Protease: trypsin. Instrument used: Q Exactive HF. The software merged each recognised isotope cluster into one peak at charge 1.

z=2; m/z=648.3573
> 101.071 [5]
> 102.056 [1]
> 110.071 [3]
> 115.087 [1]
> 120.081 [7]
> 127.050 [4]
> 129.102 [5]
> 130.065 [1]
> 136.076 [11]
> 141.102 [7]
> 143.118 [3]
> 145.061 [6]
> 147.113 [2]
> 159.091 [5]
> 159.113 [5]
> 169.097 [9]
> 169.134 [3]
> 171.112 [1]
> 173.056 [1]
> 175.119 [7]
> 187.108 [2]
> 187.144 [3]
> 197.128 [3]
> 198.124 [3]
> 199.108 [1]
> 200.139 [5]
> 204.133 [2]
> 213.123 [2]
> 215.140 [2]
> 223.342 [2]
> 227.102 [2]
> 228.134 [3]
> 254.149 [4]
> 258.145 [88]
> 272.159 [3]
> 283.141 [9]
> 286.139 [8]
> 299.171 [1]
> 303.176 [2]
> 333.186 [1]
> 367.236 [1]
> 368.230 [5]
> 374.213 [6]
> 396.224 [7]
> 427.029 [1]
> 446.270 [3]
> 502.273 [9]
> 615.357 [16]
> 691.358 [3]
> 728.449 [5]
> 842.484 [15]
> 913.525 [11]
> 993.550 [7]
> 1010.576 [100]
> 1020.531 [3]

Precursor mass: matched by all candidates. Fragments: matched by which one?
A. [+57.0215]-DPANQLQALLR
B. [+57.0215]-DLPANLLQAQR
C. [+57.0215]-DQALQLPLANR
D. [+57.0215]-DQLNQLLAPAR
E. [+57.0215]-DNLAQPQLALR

The answer is B. In terms of matched b and y ions, the counts are 2 for A, 12 for B, 2 for C, 2 for D and 2 for E.

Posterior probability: 85%
Labelled peaks:
101.071  imm Q
141.102  internal PA-CO
145.061  a1+
169.097  internal PA
173.056  b1+
175.119  y1+
200.139  internal NL-CO
228.134  internal NL
258.145  a2+
283.141  internal PAN
286.139  b2+
299.171  internal ANL
303.176  y2+
374.213  y3+
396.224  internal LPAN
502.273  y4+
615.357  y5+
728.449  y6+
842.484  y7+
913.525  y8+
993.550  b9+
1010.576  y9+